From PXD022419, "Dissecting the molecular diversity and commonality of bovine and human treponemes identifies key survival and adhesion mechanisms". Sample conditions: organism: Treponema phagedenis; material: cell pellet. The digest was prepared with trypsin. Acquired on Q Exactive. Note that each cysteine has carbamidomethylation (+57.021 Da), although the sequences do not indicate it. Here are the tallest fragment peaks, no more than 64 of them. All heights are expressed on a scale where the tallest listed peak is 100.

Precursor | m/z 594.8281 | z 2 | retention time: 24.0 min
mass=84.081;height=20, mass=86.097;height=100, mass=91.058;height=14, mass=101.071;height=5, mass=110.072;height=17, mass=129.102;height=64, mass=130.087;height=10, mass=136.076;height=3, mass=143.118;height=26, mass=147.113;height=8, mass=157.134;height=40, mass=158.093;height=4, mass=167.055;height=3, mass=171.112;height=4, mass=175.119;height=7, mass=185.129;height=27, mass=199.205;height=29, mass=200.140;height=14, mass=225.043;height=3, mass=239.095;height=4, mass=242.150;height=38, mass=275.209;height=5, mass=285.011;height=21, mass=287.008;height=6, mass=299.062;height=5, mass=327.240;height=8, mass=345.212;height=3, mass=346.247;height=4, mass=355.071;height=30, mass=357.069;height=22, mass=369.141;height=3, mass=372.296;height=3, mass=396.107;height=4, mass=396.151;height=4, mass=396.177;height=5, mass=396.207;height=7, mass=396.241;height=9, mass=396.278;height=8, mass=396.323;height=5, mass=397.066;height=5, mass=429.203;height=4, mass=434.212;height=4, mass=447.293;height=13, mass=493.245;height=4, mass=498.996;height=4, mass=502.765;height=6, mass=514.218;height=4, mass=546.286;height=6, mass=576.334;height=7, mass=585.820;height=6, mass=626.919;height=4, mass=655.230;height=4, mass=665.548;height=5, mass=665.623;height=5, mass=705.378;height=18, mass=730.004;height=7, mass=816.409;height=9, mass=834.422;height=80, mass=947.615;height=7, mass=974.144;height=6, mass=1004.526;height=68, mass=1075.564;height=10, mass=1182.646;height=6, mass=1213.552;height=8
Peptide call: LAGIQ(deam)EETAKK (confidence 99%)
Precursor mass error: +1.6 ppm
Matched intensity: 65%
Bonds covered: 10 of 10
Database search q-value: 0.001
Protein: Antigen TyF1 (FUT82_14230, A0A0B7GSH7)
Residues: 76-86
Peak identities: 86.10: L/I immonium; 834.42: y7; 1004.53: y9; 129.10: y1-H2O; 157.13: a2; 242.15: b3; 185.13: b2; 143.12: GI-CO internal; 84.08: K-NH3 immonium; 705.38: y6; 200.14: AK internal; 447.29: y4; 130.09: y1-NH3; 1075.56: y10; 816.41: y7-H2O; 147.11: y1; 576.33: y5; 585.82: precursor-H2O^2; 502.77: y9^2; 275.21: y2; 171.11: GI internal; 346.25: y3